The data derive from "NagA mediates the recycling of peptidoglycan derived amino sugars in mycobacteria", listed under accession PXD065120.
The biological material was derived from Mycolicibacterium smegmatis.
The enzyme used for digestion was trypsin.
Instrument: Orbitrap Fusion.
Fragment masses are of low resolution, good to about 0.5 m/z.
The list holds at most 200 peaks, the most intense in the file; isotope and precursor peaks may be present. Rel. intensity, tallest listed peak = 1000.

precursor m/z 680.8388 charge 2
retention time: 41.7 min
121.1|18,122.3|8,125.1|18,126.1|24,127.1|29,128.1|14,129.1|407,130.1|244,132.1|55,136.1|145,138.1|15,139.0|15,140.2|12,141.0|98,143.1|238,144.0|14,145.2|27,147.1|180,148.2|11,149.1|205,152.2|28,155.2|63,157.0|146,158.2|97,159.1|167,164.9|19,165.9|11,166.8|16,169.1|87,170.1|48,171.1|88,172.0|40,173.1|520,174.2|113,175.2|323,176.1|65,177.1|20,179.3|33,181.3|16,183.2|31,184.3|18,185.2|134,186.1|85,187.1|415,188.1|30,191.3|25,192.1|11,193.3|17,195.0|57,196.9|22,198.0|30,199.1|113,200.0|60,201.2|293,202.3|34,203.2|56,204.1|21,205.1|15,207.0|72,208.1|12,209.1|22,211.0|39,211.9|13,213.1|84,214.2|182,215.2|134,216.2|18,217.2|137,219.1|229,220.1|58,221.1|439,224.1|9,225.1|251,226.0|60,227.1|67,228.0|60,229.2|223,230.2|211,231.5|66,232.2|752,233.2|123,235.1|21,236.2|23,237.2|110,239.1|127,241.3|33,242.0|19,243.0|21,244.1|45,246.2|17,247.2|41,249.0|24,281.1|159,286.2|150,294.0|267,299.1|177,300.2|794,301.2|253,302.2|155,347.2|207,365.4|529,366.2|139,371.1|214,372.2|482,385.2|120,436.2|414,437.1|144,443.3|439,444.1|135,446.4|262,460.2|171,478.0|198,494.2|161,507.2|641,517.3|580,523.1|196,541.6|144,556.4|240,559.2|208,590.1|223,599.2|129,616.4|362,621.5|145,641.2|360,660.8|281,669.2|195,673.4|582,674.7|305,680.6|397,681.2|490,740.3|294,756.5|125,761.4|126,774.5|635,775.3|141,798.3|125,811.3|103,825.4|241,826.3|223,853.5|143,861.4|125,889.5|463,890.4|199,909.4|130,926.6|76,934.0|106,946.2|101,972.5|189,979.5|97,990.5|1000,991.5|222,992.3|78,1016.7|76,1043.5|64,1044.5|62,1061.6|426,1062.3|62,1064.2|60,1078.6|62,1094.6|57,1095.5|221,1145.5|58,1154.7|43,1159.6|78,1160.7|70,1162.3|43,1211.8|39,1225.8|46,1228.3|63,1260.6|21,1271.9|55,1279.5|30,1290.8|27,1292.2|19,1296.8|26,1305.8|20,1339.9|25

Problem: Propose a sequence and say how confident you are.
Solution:
#1 ADLATDTGVAVDGR [very strong, 99%]

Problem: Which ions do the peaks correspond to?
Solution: a2 159.1, b2-H2O 169.1, y1 175.2, b2 187.1, y2-H2O 214.2, y2 232.2, b3 300.2, y3 347.2, b4 371.1, y4 446.4, y5 517.3, y6 616.4, y7 673.4, y8-H2O 756.5, y8 774.5, y8+i 775.3, y9 889.5, y9+i 890.4, y10-H2O 972.5, y10 990.5, y10+i 991.5, y11-H2O 1043.5, y11 1061.6

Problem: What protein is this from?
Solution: Glyoxalase/bleomycin resistance protein/dioxygenase (MSMEG_1021, A0QR82), residues 53 to 66.

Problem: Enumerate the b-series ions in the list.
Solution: b2, b3 and b4.

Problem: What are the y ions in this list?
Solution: y1, y2, y3, y4, y5, y6, y7, y8, y9, y10 and y11.